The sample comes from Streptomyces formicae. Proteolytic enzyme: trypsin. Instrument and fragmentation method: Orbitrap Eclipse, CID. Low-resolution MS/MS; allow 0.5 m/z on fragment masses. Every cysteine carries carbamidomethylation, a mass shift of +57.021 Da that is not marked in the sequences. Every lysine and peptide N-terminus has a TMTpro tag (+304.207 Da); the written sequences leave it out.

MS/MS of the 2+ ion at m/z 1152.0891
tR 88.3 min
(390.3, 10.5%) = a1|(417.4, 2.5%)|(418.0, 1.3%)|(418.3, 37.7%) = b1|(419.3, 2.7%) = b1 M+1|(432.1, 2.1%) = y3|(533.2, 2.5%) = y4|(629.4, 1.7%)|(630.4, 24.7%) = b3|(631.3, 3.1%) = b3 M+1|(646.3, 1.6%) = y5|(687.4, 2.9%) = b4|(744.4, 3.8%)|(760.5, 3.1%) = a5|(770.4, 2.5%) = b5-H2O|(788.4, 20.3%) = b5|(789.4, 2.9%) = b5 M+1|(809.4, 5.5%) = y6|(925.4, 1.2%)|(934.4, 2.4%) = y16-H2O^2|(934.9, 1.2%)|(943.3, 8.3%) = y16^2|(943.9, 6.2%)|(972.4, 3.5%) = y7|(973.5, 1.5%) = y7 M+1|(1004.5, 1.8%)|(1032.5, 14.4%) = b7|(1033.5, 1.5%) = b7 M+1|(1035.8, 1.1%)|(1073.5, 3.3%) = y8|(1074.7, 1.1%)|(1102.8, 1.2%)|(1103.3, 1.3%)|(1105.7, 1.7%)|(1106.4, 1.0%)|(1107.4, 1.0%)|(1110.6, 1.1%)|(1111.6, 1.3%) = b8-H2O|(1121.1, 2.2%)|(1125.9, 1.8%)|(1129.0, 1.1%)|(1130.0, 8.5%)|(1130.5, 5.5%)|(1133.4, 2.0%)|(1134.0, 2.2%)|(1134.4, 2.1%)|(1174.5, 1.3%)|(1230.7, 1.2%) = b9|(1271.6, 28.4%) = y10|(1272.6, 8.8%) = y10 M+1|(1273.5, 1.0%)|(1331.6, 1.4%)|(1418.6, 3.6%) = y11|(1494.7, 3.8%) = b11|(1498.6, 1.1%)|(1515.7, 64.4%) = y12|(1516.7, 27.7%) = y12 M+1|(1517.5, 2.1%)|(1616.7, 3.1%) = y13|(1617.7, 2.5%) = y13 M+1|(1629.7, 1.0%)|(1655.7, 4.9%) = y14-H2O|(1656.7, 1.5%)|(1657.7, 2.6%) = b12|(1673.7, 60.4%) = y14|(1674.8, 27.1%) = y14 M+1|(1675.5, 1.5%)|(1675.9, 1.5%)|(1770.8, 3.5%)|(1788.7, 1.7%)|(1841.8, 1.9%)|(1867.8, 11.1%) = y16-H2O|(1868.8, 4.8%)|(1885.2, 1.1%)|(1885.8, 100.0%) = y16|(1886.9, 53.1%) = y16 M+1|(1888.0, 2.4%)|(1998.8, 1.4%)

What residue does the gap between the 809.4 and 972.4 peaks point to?
Delta = 163.0; match: tyrosine (Y) (residue mass 163.1).

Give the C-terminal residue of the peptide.
R = arginine.

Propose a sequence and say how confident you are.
{"LPDGTPFPTTYYLTCPR": "99%"}

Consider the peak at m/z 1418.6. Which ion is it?
The annotation at m/z 1418.6 is y11, which stands for the last 11 residues (FPTTYYLTCPR), charge 1+.

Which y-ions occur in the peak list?
y3, y4, y5, y6, y7, y8, y10, y11, y12, y13, y14 and y16.

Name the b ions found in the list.
b1, b3, b4, b5, b7, b9, b11 and b12.